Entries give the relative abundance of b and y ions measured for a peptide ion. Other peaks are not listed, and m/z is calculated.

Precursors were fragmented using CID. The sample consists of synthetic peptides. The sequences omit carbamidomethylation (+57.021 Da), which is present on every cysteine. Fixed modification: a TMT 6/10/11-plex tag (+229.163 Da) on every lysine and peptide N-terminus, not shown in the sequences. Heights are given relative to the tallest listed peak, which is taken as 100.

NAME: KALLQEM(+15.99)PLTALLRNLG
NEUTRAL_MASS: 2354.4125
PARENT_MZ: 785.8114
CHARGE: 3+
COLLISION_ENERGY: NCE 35
386.278; 16.7 (b3^2+)
442.820; 8.3 (b4^2+)
506.850; 33.3 (b5^2+)
571.371; 100.0 (b6^2+)
572.352; 25.0 (y5)
644.889; 83.3 (b7^2+)
685.436; 33.3 (y6)
693.415; 8.3 (b8^2+)
736.401; 8.3 (y13^2+)
749.957; 33.3 (b9^2+)
756.473; 25.0 (y7)
771.549; 16.7 (b3)
835.999; 8.3 (b11^2+)
857.520; 41.7 (y8)
884.633; 16.7 (b4)
892.541; 8.3 (b12^2+)
970.604; 8.3 (y9)
1012.692; 16.7 (b5)
1067.657; 100.0 (y10)
1141.734; 8.3 (b6)
END

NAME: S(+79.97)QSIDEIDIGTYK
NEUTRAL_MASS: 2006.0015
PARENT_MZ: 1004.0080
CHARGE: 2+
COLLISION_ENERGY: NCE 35
376.276; 29.0 (y1)
397.169; 6.0 (b1)
463.263; 2.0 (y6^2+)
525.227; 2.0 (b2)
539.339; 13.0 (y2)
584.327; 1.0 (y8^2+)
612.259; 2.0 (b3)
640.387; 10.0 (y3)
697.408; 47.0 (y4)
698.382; 13.0 (y10^2+)
725.343; 4.0 (b4)
741.898; 38.0 (y11^2+)
805.927; 1.0 (y12^2+)
810.492; 100.0 (y5)
840.370; 43.0 (b5)
925.519; 49.0 (y6)
969.413; 14.0 (b6)
1038.603; 20.0 (y7)
1082.497; 18.0 (b7)
1167.646; 56.0 (y8)
1197.524; 46.0 (b8)
1282.673; 35.0 (y9)
1310.608; 17.0 (b9)
1367.629; 3.0 (b10)
1395.757; 10.0 (y10)
1482.789; 9.0 (y11)
1610.848; 5.0 (y12)
1631.740; 4.0 (b12)
END

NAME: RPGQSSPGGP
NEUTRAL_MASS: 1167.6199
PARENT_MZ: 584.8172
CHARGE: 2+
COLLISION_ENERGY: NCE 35
173.092; 8.0 (y2)
230.114; 17.0 (y3)
327.166; 35.0 (y4)
378.222; 2.0 (b5^2+)
386.271; 28.0 (b1)
414.198; 9.0 (y5)
421.738; 28.0 (b6^2+)
470.264; 9.0 (b7^2+)
483.324; 5.0 (b2)
498.775; 32.0 (b8^2+)
501.230; 6.0 (y6)
527.286; 100.0 (b9^2+)
540.346; 29.0 (b3)
629.289; 5.0 (y7)
668.404; 8.0 (b4)
686.310; 4.0 (y8)
755.436; 7.0 (b5)
783.363; 25.0 (y9)
842.468; 32.0 (b6)
939.521; 2.0 (b7)
996.542; 7.0 (b8)
1053.564; 6.0 (b9)
END

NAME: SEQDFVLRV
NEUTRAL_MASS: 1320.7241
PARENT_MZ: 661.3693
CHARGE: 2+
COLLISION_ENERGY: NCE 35
317.202; 5.1 (b1)
446.245; 12.8 (b2)
574.303; 5.1 (b3)
602.830; 41.0 (b8^2+)
633.408; 94.9 (y5)
689.330; 100.0 (b4)
836.399; 15.4 (b5)
876.494; 12.8 (y7)
935.467; 20.5 (b6)
1005.536; 5.1 (y8)
1048.551; 10.3 (b7)
END

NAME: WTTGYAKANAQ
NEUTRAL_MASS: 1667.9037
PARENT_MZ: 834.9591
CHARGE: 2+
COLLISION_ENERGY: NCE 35
416.250; 41.0 (b1)
517.297; 23.1 (b2)
618.345; 35.9 (b3)
627.338; 12.8 (y10^2+)
633.866; 5.1 (b7^2+)
669.385; 5.1 (b8^2+)
675.366; 100.0 (b4)
726.406; 10.3 (b9^2+)
760.451; 5.1 (y5)
761.925; 61.5 (b10^2+)
1051.573; 2.6 (y8)
1152.621; 48.7 (y9)
1253.669; 69.2 (y10)
END

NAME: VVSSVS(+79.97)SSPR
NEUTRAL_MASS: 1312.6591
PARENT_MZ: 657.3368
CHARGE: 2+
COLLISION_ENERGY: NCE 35
272.172; 51.0 (y2)
307.121; 1.0 (y5^2+)
329.239; 30.0 (b1)
356.655; 4.0 (y6^2+)
359.204; 26.0 (y3)
400.171; 3.0 (y7^2+)
428.307; 31.0 (b2)
446.236; 100.0 (y4)
493.221; 5.0 (y9^2+)
515.339; 24.0 (b3)
602.371; 24.0 (b4)
613.234; 54.0 (y5)
701.440; 24.0 (b5)
712.303; 7.0 (y6)
799.335; 8.0 (y7)
868.438; 6.0 (b6)
886.367; 10.0 (y8)
955.470; 7.0 (b7)
985.435; 10.0 (y9)
1042.502; 15.0 (b8)
1139.555; 16.0 (b9)
END

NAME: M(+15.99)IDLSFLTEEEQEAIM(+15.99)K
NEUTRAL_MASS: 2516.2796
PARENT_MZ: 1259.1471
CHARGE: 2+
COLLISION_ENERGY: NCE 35
605.317; 66.7 (b3)
707.432; 33.3 (y4)
964.534; 33.3 (y6)
1065.585; 66.7 (b7)
1093.576; 33.3 (y7)
1166.633; 33.3 (b8)
1222.619; 66.7 (y8)
1351.661; 33.3 (y9)
1452.709; 66.7 (y10)
1565.793; 33.3 (y11)
1799.893; 33.3 (y13)
1810.862; 33.3 (b13)
1912.978; 100.0 (y14)
1994.983; 33.3 (b15)
END

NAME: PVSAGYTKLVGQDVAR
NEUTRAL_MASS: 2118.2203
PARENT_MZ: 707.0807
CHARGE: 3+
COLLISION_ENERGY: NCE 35
230.629; 9.0 (y4^2+)
246.156; 1.0 (y2)
327.223; 1.0 (b1)
345.224; 32.0 (y3)
426.291; 6.0 (b2)
460.251; 4.0 (y4)
513.323; 8.0 (b3)
584.361; 4.0 (b4)
588.310; 2.0 (y5)
607.875; 6.0 (y9^2+)
631.879; 25.0 (b8^2+)
641.382; 6.0 (b5)
645.331; 14.0 (y6)
658.398; 7.0 (y10^2+)
688.421; 34.0 (b9^2+)
737.955; 38.0 (b10^2+)
739.930; 5.0 (y11^2+)
744.400; 10.0 (y7)
766.466; 6.0 (b11^2+)
768.441; 10.0 (y12^2+)
804.445; 15.0 (b6)
830.495; 10.0 (b12^2+)
847.475; 22.0 (y14^2+)
857.484; 7.0 (y8)
888.009; 100.0 (b13^2+)
897.010; 7.0 (y15^2+)
905.493; 4.0 (b7)
937.543; 15.0 (b14^2+)
973.062; 7.0 (b15^2+)
END

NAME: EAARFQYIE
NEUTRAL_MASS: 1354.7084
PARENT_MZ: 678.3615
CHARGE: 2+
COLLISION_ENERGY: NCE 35
261.145; 5.0 (y2)
329.198; 10.0 (b4^2+)
359.213; 17.0 (b1)
402.732; 7.0 (b5^2+)
424.208; 2.0 (y3)
430.250; 10.0 (b2)
466.761; 22.0 (b6^2+)
499.259; 2.0 (y8^2+)
501.287; 11.0 (b3)
548.293; 73.0 (b7^2+)
552.266; 2.0 (y4)
604.835; 100.0 (b8^2+)
657.388; 17.0 (b4)
804.457; 5.0 (b5)
855.436; 4.0 (y6)
926.473; 8.0 (y7)
932.515; 11.0 (b6)
997.510; 29.0 (y8)
1095.578; 14.0 (b7)
1208.662; 3.0 (b8)
END

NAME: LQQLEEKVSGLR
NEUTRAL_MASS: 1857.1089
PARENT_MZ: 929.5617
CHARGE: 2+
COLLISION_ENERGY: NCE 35
343.254; 31.4 (b1)
345.224; 5.9 (y3)
432.257; 17.7 (y4)
444.795; 5.9 (y6^2+)
471.313; 39.2 (b2)
509.316; 5.9 (y7^2+)
531.325; 11.8 (y5)
573.838; 3.9 (y8^2+)
599.371; 52.9 (b3)
630.380; 3.9 (y9^2+)
664.403; 15.7 (b7^2+)
694.409; 5.9 (y10^2+)
712.456; 37.3 (b4)
713.937; 29.4 (b8^2+)
757.453; 15.7 (b9^2+)
758.438; 29.4 (y11^2+)
785.964; 27.4 (b10^2+)
841.498; 86.3 (b5)
842.506; 100.0 (b11^2+)
888.583; 96.1 (y6)
970.541; 56.9 (b6)
1017.625; 78.4 (y7)
1146.668; 47.1 (y8)
1259.752; 41.2 (y9)
1327.799; 21.6 (b7)
1387.811; 23.5 (y10)
1426.867; 19.6 (b8)
1513.899; 5.9 (b9)
1515.869; 41.2 (y11)
1570.921; 7.8 (b10)
1684.005; 33.3 (b11)
END

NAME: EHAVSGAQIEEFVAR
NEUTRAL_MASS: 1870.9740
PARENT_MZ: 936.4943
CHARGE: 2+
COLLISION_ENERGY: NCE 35
345.224; 2.0 (y3)
359.213; 23.0 (b1)
441.238; 3.0 (b7^2+)
492.293; 17.0 (y4)
496.272; 36.0 (b2)
505.267; 9.0 (b8^2+)
561.809; 6.0 (b9^2+)
567.309; 53.0 (b3)
621.336; 21.0 (y5)
626.330; 9.0 (b10^2+)
666.377; 41.0 (b4)
690.852; 21.0 (b11^2+)
750.378; 13.0 (y6)
753.409; 13.0 (b5)
757.392; 11.0 (y14^2+)
764.386; 11.0 (b12^2+)
810.431; 8.0 (b6)
813.920; 3.0 (b13^2+)
849.438; 2.0 (b14^2+)
863.462; 12.0 (y7)
881.468; 16.0 (b7)
991.521; 9.0 (y8)
1009.526; 17.0 (b8)
1062.558; 11.0 (y9)
1119.579; 36.0 (y10)
1122.610; 12.0 (b9)
1206.611; 100.0 (y11)
1251.653; 17.0 (b10)
1305.680; 52.0 (y12)
1376.717; 38.0 (y13)
1380.696; 14.0 (b11)
1513.776; 34.0 (y14)
1527.764; 3.0 (b12)
1626.833; 4.0 (b13)
1697.870; 7.0 (b14)
END

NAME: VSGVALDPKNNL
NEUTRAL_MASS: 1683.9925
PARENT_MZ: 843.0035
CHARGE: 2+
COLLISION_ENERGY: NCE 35
329.239; 4.0 (b1)
416.271; 3.0 (b2)
473.292; 5.0 (b3)
572.361; 10.0 (b4)
643.398; 10.0 (b5)
663.413; 4.0 (b9^2+)
720.435; 8.0 (b10^2+)
756.482; 9.0 (b6)
777.456; 19.0 (b11^2+)
814.498; 100.0 (y5)
871.509; 85.0 (b7)
929.525; 6.0 (y6)
1042.609; 3.0 (y7)
1113.646; 6.0 (y8)
1212.715; 1.0 (y9)
1269.736; 2.0 (y10)
1356.768; 4.0 (y11)
END